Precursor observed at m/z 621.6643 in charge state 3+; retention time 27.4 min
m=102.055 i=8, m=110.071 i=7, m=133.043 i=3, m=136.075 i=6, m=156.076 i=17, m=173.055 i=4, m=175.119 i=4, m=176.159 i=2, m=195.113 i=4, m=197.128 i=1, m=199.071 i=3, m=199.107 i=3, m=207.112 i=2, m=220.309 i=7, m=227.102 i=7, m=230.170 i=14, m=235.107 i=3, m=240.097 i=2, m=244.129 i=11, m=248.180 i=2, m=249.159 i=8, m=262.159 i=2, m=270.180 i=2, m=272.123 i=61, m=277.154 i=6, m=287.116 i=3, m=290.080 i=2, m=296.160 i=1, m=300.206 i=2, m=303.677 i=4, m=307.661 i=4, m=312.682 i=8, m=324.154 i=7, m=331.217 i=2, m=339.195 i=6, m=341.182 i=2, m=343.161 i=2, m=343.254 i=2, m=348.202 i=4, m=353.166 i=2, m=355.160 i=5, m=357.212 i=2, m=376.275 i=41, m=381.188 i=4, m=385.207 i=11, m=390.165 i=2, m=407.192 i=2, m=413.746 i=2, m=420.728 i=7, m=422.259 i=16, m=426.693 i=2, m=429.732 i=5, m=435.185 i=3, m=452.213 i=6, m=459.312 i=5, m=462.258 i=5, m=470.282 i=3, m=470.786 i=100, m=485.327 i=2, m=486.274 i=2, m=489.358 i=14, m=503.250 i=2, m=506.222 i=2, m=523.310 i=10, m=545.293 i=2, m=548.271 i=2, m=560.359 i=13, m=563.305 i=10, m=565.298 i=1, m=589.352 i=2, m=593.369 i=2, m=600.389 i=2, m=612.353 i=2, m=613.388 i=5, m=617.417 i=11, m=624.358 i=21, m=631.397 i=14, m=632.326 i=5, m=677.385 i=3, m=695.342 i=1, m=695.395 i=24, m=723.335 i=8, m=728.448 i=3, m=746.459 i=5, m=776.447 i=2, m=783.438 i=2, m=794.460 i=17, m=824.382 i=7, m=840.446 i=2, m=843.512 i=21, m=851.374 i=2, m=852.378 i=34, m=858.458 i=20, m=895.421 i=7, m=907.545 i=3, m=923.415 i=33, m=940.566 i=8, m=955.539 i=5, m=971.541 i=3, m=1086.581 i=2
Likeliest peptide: [TMT6plex]-TMTC[Carbamidomethyl]EAPPEQIK[TMT6plex], probability 0.99
Calculated mass: 1861.9684 Da
Precursor mass error: +1.5 ppm
Intensity explained: 47%
Bond coverage: 11 of 11
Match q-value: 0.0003
Protein match: DUF1634 domain-containing protein (E8L03_19750, A0ABX6NK10)
Residues: 7-18
Measured neutral mass: 1861.971 Da
Order not shown by the fragments: none
Matched peaks: {"102.055": "E immonium", "133.043": "C(cam) immonium", "230.170": "tag ion", "324.154": "PPE internal", "331.217": "b1", "355.160": "PEQ internal", "376.275": "y1", "413.746": "y5-17^2+", "422.259": "y5^2+", "452.213": "PPEQ internal", "462.258": "b2", "470.786": "y6^2+", "489.358": "y2", "545.293": "b3-18", "563.305": "b3", "565.298": "PPEQI internal", "600.389": "y3-17", "617.417": "y3", "695.342": "a4", "723.335": "b4", "728.448": "y4-18", "746.459": "y4", "824.382": "a5", "843.512": "y5", "852.378": "b5", "895.421": "a6", "923.415": "b6", "940.566": "y6"}

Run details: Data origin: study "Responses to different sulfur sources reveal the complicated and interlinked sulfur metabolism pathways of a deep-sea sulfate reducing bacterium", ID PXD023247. Sample origin: Oceanidesulfovibrio marinus. Conditions of this sample: run type: fraction series; strain: CS1; material: cells. The proteins had been digested by trypsin. Instrument: Q Exactive Plus, HCD.